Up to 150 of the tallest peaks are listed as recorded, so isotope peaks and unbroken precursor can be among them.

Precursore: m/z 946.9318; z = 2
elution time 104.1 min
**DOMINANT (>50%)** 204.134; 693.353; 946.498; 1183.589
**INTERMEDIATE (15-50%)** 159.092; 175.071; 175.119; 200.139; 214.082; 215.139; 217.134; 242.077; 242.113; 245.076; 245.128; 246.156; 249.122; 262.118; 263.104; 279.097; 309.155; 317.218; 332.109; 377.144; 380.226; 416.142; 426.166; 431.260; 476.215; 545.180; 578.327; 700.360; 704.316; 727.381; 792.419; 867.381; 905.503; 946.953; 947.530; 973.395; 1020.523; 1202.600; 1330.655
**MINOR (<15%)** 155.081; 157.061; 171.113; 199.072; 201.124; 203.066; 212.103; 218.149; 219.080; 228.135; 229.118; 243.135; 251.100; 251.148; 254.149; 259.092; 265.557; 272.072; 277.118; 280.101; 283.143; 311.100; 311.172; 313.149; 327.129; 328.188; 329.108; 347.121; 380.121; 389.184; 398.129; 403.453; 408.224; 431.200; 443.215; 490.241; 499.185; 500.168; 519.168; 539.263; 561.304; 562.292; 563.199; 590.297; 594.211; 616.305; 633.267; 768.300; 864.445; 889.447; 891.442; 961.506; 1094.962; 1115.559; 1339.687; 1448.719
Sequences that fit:
- SSGSDEFYDIVDFNIGK	near certain
Modifications: none; Molecular formula: C84H121N19O31; Monoisotopic mass: 1891.8476 Da; Bond coverage: 11 of 16; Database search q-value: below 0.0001; Residues whose order the peaks leave open: G3-E6, G16-K17
Ion assignments:
* 157.061 = b2-H2O
* 175.071 = b2
* 204.134 = y2
* 214.082 = b3-H2O
* 317.218 = y3
* 328.188 = internal-DIV
* 332.109 = internal-SDE
* 347.121 = internal-SGSD
* 377.144 = internal-DFN
* 416.142 = b5-H2O
* 426.166 = internal-FYD
* 431.260 = y4
* 443.215 = internal-DIVD
* 476.215 = internal-VDFN
* 545.180 = b6-H2O
* 561.304 = y5-NH3
* 563.199 = b6
* 578.327 = y5
* 693.353 = y6
* 792.419 = y7
* 905.503 = y8
* 1020.523 = y9
* 1183.589 = y10
* 1330.655 = y11

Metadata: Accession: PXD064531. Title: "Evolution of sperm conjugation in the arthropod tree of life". Sample details: organism: Cuerna striata; material: spermatostyles (pooled from several males); extract: SDS-PAGE gel slice, in-gel tryptic digest; fraction: gel slice 2. The peptides result from digestion with trypsin. The peptides were measured on Orbitrap Fusion Lumos.